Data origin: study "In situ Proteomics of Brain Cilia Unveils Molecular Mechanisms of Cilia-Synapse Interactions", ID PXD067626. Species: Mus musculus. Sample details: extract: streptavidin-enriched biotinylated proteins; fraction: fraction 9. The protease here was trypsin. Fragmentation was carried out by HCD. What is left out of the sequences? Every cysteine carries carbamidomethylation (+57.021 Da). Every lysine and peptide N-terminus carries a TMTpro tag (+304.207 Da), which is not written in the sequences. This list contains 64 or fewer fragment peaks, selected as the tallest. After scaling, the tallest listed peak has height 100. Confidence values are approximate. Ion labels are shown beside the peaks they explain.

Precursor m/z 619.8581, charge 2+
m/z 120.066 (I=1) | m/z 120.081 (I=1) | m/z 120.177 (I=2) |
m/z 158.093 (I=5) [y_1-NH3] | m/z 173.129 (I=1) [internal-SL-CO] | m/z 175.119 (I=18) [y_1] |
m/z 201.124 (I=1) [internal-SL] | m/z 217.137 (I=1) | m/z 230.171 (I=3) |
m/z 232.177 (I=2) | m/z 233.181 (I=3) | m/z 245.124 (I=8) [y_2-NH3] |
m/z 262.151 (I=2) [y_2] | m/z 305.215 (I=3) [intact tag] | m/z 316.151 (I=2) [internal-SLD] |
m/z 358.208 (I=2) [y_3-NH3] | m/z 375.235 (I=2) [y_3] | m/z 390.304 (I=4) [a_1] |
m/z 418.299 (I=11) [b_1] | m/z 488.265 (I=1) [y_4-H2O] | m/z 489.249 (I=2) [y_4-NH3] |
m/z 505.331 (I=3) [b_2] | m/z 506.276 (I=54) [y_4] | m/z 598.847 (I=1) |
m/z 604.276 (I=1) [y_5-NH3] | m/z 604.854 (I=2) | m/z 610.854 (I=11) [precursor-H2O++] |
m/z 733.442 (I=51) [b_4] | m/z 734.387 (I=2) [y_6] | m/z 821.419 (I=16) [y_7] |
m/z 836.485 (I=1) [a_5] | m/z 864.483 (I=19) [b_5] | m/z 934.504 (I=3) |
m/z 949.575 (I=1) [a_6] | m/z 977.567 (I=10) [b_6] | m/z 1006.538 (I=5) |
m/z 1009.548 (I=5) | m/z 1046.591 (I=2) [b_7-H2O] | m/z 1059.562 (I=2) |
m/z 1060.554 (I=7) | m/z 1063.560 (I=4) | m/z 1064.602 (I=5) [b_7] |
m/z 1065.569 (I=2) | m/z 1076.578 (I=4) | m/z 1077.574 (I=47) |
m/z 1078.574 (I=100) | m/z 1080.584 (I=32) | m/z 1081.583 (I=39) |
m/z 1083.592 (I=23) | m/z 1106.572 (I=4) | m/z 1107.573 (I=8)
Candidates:
  ISLDMLSR 99%
Formula: C47[13C]7H96N12[15N]2O16S; Precursor mass error: -0.7 ppm; Cleavages seen: 6 of 7; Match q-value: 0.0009; Protein match: E3 ubiquitin-protein ligase LRSAM1 (Lrsam1, Q80ZI6); Protein positions: 595-602; Organism: Mus musculus; Neutral mass: 1237.702 Da; Residues the ladder does not order: L3-D4